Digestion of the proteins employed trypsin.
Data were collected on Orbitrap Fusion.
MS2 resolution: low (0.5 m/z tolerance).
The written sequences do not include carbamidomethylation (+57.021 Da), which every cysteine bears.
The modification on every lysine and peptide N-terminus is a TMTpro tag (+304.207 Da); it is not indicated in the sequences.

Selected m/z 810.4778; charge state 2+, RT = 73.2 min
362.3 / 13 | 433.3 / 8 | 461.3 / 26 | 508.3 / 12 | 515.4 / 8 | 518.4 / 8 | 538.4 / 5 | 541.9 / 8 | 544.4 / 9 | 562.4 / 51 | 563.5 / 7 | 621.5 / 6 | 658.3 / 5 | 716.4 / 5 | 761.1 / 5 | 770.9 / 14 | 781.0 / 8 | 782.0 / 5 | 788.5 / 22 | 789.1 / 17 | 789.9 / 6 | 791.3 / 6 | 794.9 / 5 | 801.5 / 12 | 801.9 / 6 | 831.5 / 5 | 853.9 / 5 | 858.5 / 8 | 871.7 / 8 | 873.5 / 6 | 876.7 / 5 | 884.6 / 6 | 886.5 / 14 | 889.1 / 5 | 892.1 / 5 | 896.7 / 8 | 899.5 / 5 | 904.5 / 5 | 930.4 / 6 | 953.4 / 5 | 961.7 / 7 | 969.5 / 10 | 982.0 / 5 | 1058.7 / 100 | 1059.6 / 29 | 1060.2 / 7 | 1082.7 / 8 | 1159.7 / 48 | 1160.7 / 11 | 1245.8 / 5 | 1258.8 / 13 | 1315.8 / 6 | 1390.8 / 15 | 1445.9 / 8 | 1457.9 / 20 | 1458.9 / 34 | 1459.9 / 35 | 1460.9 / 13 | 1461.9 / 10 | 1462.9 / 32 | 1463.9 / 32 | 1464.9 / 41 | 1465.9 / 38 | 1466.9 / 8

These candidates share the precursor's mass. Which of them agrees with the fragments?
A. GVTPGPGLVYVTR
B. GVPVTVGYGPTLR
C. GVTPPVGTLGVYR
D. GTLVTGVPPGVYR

The answer is A, GVTPGPGLVYVTR.

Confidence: very strong
Peak assignments: 362.3 is b1, 433.3 is a2, 461.3 is b2, 538.4 is y4, 544.4 is b3-H2O, 562.4 is b3, 563.5 is b3 iso1, 716.4 is b5, 801.5 is prec-H2O²⁺, 904.5 is y8, 961.7 is y9, 1058.7 is y10, 1059.6 is y10 iso1, 1082.7 is b9, 1159.7 is y11, 1160.7 is y11 iso1, 1245.8 is b10, 1258.8 is y12, 1445.9 is b12